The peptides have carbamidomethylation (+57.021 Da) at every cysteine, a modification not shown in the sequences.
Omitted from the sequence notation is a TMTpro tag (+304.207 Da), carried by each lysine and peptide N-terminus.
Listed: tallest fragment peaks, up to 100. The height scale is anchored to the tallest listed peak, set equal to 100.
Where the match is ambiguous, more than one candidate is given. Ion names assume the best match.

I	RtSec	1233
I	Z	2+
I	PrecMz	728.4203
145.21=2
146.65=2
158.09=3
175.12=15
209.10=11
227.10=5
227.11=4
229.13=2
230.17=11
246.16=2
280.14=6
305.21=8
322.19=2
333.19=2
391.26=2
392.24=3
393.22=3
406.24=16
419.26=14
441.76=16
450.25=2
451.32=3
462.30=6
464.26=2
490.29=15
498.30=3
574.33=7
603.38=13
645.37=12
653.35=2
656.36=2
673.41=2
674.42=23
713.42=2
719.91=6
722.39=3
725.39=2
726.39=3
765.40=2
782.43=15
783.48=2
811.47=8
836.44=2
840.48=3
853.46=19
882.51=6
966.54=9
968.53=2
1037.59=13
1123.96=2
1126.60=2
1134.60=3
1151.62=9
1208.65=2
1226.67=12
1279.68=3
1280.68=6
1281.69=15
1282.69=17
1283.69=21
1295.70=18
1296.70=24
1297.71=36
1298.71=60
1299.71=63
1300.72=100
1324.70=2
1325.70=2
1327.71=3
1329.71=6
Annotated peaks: y1 = 175.12, y2 = 246.16, y3 = 333.19, y5 = 574.33, y6 = 645.37, y7 = 782.43, y8 = 853.46, y9 = 966.54, y10 = 1037.59, b1 = 419.26, b2 = 490.29, b3 = 603.38, b4 = 674.42, b5 = 811.47, b5(2+) = 406.24, b6 = 882.51, b6(2+) = 441.76, b7(2+) = 498.30, y1-NH3 = 158.09, y2-NH3 = 229.13, y7-NH3 = 765.40, y8-NH3 = 836.44, a1 = 391.26, a2 = 462.30, a5 = 783.48, precursor-NH3(2+) = 719.91, internal AHA = 280.14, internal LAH = 322.19, internal ALAH = 393.22, internal HALQ = 450.25, tag ion = 305.21
Proposed peptide: NALAHALQSAR (confidence 99%)
Modified residues: only the fixed ones
Elemental formula: C56[13C]7H107N19[15N]2O18
Matched intensity: 36%

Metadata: Organism: Mus musculus. Experimental condition: strain: C57BL/6J; material: embryonic heart ventricle; time: embryonic day 15.5; multiplexed genotypes: wild type and homozygous Actn2 p.Met228Thr (6 each). Protease for the digest: trypsin. Measurements were performed with Q Exactive HF as the instrument.